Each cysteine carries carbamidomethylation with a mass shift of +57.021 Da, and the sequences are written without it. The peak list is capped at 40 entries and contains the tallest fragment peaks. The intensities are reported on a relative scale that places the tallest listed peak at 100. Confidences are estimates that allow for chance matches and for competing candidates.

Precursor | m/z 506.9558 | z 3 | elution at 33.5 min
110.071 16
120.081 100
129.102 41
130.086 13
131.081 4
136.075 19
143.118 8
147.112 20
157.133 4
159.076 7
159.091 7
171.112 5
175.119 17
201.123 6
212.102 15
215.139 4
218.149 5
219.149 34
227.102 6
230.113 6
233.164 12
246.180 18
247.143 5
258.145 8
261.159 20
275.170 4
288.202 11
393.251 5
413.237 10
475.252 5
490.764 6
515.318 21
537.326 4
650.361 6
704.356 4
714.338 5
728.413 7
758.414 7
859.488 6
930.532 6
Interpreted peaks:
y1 147.112
y2 218.149
y5 515.318
y8 859.488
y9 930.532
b2 247.143
y1-18 129.102
y1-17 130.086
y2-17 201.123
a2 219.149
int. AS-28 131.081
int. VA-28 143.118
int. AS 159.076
int. VA 171.112
int. ASA-18 212.102
int. ASA 230.113
int. VAS 258.145
Imm-F 120.081
Match: FVASALATKDPSLAK (prob. 0.90)
PTMs: none | Elemental formula: C69H115N17O21 | Explained intensity: 61% | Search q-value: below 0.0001 | From protein: Methyltransferase FkbM domain-containing protein (PTTT1_LOCUS55608, A0A8J9SKU0) | Protein positions: 252-266 | Observed mass: 1517.846 Da | Order taken from the database: F1-V2, A3-L6, T8-D10, P11-L13

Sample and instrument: The biological material was derived from Phaeodactylum tricornutum. Experimental condition: material: cells. Protease used: trypsin. Measurements were performed with Q Exactive Plus as the instrument.